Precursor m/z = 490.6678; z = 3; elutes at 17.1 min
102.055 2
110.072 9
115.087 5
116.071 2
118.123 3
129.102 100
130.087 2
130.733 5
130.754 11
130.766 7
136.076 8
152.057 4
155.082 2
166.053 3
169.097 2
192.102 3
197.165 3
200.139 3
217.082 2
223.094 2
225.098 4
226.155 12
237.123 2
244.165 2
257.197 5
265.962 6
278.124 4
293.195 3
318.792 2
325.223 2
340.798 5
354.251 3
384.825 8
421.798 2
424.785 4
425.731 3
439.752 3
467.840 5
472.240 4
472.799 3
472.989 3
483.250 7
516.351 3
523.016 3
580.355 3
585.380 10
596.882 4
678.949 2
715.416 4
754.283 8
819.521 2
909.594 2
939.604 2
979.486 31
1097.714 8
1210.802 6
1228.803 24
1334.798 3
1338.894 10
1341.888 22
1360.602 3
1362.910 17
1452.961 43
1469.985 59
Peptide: KISQKKLKKQKL
Confidence: 90%
Modified residues: none
Elemental formula: C67H128N20O16
Theoretical neutral mass: 1468.9817 Da
Share of listed intensity explained: 25%
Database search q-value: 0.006
Source protein: Large ribosomal subunit protein uL22 (RPL17, P18621)
Species: Homo sapiens
Neutral mass: 1468.982 Da
Stretches of unproven order: S3-K5, K6-K8, K9-Q10
Peak assignments:
102.055 2 = ?
110.072 9 = ?
115.087 5 = ?
116.071 2 = ?
118.123 3 = ?
129.102 100 = ?
130.087 2 = ?
130.733 5 = ?
130.754 11 = ?
130.766 7 = ?
136.076 8 = ?
152.057 4 = ?
155.082 2 = ?
166.053 3 = ?
169.097 2 = ?
192.102 3 = ?
197.165 3 = ?
200.139 3 = ?
217.082 2 = ?
223.094 2 = ?
225.098 4 = ?
226.155 12 = ?
237.123 2 = ?
244.165 2 = ?
257.197 5 = ?
265.962 6 = ?
278.124 4 = ?
293.195 3 = b5^2
318.792 2 = ?
325.223 2 = ?
340.798 5 = ?
354.251 3 = ?
384.825 8 = ?
421.798 2 = ?
424.785 4 = ?
425.731 3 = ?
439.752 3 = ?
467.840 5 = ?
472.240 4 = ?
472.799 3 = ?
472.989 3 = ?
483.250 7 = ?
516.351 3 = y4
523.016 3 = ?
580.355 3 = ?
585.380 10 = b5
596.882 4 = ?
678.949 2 = ?
715.416 4 = ?
754.283 8 = ?
819.521 2 = ?
909.594 2 = ?
939.604 2 = ?
979.486 31 = ?
1097.714 8 = ?
1210.802 6 = b10
1228.803 24 = y10
1334.798 3 = ?
1338.894 10 = b11
1341.888 22 = y11
1360.602 3 = ?
1362.910 17 = ?
1452.961 43 = ?
1469.985 59 = prec

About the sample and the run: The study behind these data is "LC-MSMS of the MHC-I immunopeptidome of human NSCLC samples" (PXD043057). Sample source (organism): Homo sapiens. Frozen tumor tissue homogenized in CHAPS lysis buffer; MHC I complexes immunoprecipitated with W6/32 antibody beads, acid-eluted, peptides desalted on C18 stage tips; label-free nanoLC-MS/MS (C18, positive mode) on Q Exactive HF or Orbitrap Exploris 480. The sample: material: lung tumor tissue; clinical group: non-small cell lung carcinoma; extract: MHC class I immunoprecipitation (W6/32), eluted peptides. Protease digestion: not performed.